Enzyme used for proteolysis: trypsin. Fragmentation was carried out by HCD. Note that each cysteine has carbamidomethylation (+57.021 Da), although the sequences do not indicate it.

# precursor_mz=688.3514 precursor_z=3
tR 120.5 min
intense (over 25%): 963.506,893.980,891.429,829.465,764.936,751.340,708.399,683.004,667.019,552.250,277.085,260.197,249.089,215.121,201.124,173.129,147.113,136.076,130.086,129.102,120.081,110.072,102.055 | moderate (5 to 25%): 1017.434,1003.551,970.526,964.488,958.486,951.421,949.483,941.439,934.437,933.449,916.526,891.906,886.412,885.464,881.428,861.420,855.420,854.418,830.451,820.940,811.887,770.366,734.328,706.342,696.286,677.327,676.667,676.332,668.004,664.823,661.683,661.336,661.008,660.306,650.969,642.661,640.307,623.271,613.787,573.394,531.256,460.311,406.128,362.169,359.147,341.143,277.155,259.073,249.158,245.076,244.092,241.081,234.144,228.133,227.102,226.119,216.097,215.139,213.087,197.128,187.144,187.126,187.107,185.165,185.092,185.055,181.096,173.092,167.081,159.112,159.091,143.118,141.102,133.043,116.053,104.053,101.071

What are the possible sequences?
M[Oxidation]EEEIRQQSDEVLTVIK
Confidence in the match: 99%
Also possible: -

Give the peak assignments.
101.071 (imm. Q), 102.055 (imm. E), 104.053 (imm. M), 129.102 (y1-H2O), 130.086 (y1-NH3), 147.113 (y1), 213.087 (b2-CH4SO), 249.089 (a2), 259.073 (b2-H2O), 260.197 (y2), 277.085 (b2), 406.128 (b3), 460.311 (y4), 573.394 (y5), 667.019 (p-CH4SO^3+), 696.286 (b11^2+), 708.399 (y12^2+), 764.936 (y13^2+), 820.940 (y14-NH3^2+), 829.465 (y14^2+), 885.464 (y15-NH3^2+), 893.980 (y15^2+), 916.526 (y8), 949.483 (y16-H2O^2+), 958.486 (y16^2+), 1003.551 (y9)